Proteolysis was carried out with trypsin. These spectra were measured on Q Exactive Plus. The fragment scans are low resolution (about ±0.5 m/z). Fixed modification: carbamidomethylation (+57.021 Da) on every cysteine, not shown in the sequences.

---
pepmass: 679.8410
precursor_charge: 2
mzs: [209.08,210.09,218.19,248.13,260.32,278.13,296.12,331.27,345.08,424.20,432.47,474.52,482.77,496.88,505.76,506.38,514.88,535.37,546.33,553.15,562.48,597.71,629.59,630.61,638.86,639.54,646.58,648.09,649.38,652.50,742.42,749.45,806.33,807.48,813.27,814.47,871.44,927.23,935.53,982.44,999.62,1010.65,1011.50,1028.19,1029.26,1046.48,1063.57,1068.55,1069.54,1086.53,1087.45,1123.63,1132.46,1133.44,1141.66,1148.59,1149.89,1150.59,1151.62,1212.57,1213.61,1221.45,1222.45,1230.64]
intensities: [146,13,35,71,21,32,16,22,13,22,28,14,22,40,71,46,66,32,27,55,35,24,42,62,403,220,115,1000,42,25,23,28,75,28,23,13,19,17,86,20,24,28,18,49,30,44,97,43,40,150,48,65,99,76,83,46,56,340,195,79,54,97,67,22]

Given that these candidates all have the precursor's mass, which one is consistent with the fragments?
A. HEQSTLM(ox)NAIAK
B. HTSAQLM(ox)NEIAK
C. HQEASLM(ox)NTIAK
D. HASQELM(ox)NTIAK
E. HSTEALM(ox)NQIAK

D.

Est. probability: 99%
Peak identities:
209.08  b2
218.19  y2
278.13  b3-H2O
296.12  b3
331.27  y3
424.20  b4
535.37  b5-H2O
546.33  y5
553.15  b5
649.38  b6-NH3
813.27  b7
935.53  y8
1046.48  y9-NH3
1063.57  y9
1123.63  b10-H2O
1141.66  b10
1150.59  y10
1151.62  y10 13C
1212.57  b11
1213.61  b11 13C
1221.45  y11
1222.45  y11 13C